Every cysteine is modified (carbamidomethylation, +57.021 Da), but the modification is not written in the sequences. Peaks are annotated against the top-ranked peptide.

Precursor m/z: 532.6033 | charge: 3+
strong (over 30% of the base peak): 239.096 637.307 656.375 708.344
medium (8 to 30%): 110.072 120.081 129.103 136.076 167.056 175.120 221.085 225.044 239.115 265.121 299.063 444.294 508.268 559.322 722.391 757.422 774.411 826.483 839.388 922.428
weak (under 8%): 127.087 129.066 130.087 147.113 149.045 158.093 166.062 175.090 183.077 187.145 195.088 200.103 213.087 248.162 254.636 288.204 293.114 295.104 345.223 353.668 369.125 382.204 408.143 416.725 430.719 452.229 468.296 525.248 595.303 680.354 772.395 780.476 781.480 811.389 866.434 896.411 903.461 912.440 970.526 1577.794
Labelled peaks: y1 +R at 175.120 | y4 +AVV at 444.294 | y5 +D at 559.322 | y6 +P at 656.375 | y7 +T at 757.422 | b4 at 508.268 | b4(2+) at 254.636 | b5 +E at 637.307 | b6 +A at 708.344 | b7 +M at 839.388 | y1-17 at 158.093 | b8-18 at 922.428 | a6 at 680.354 | a7 at 811.389 | int PD at 213.087 | imm(H) at 110.072
Best candidate: VRHDEAMTPDAVVR (very strong)
Modified residues: none | Elemental formula: C66H110N22O22S | Precursor error: -0.3 ppm | Matched intensity: 51% | Bonds covered: 8 of 13 | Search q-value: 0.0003

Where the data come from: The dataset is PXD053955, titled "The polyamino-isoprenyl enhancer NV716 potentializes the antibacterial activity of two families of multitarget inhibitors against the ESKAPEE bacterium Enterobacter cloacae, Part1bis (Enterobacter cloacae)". organism=Enterobacter cloacae. Sample conditions: strain: ATCC 23355; material: cell lysate; extract: streptavidin enrichment of click-labelled proteins. The protease used was trypsin. Acquired on Q Exactive Plus. Multiply charged fragments may be listed at their singly charged m/z, since the data were charge-deconvoluted.